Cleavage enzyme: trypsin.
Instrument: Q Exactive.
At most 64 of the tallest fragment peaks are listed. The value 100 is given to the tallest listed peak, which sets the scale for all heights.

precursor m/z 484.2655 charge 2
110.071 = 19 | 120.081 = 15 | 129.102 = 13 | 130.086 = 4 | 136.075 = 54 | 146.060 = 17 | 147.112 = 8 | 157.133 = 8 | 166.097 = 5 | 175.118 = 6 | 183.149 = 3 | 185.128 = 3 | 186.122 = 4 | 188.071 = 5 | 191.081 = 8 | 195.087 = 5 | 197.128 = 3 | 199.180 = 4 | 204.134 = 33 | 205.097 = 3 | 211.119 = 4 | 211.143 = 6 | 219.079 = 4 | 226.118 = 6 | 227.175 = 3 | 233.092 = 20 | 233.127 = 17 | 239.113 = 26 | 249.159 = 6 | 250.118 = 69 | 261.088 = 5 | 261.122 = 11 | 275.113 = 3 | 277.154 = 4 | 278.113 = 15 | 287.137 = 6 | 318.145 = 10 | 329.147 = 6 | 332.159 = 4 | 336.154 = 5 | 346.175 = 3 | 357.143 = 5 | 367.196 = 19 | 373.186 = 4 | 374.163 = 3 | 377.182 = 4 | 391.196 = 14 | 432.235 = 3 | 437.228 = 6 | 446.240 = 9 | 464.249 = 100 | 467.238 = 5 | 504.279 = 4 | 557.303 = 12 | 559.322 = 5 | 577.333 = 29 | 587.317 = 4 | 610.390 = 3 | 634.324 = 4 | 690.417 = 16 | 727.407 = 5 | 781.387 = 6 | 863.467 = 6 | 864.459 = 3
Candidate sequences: {"NYLLPYGK": "confident, 99%"}
Mods: none
Precursor neutral mass: 966.516 Da
Order taken from the database: N1-Y2
Peak assignments: 147.112 is y(1), 204.134 is y(2), 367.196 is y(3), 464.249 is y(4), 577.333 is y(5), 690.417 is y(6), 278.113 is b(2), 391.196 is b(3), 504.279 is b(4), 129.102 is y(1)-H2O, 130.086 is y(1)-NH3, 186.122 is y(2)-H2O, 446.240 is y(4)-H2O, 261.088 is b(2)-NH3, 373.186 is b(3)-H2O, 250.118 is a(2), 183.149 is int. LP-CO, 199.180 is int. LL-CO, 211.143 is int. LP, 227.175 is int. LL, 233.127 is int. PY-CO, 249.159 is int. YL-CO, 261.122 is int. PY, 277.154 is int. YL, 318.145 is int. PYG, 136.075 is imm(Y)